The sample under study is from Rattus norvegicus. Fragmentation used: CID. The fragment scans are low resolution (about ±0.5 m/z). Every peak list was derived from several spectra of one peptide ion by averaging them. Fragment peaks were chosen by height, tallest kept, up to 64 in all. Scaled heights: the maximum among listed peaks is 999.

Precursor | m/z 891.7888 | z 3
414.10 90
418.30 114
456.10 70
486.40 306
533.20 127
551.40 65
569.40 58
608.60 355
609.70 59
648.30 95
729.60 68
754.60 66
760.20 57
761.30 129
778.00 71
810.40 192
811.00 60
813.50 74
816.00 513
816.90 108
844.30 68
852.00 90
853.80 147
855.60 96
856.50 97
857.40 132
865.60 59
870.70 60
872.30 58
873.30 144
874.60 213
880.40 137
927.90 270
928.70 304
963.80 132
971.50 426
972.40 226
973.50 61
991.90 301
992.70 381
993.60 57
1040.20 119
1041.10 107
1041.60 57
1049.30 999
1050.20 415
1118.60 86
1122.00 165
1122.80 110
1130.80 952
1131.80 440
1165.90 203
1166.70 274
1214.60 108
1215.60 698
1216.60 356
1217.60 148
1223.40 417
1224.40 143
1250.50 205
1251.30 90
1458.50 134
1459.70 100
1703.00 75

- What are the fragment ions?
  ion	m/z
y3	418.30
y4	533.20
y5	648.30
y6	761.30
y7	874.60
y8	971.50
y9	1118.60
y10	1215.60
y10++	608.60
y14++	844.30
y16++	927.90
y17++	963.80
y18++	991.90
y19++	1049.30
y20++	1130.80
y21++	1165.90
y21+++	778.00
y22++	1223.40
y22+++	816.00
y23+++	853.80
b4	414.10
b14	1458.50
b16	1703.00
b16++	852.00
b23++	1250.50
y7-H2O	856.50
y7-NH3	857.40
y19-H2O++	1040.20
b9-H2O	872.30
b9-NH3	873.30
y12+++ or y8++	486.40
y22-NH3++ or y22-H2O++	1214.60
y8 iso1	972.40
y10 iso1	1216.60
b14 iso1	1459.70

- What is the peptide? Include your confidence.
  DINAYNGAAPTEKLPFPIIDDKDR [99%]

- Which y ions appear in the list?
  y3, y4, y5, y6, y7, y8, y9, y10, y14, y16, y17, y18, y19, y20, y21, y22 and y23.

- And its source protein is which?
  Peroxiredoxin-6 (Prdx6, O35244), residues 85 to 108.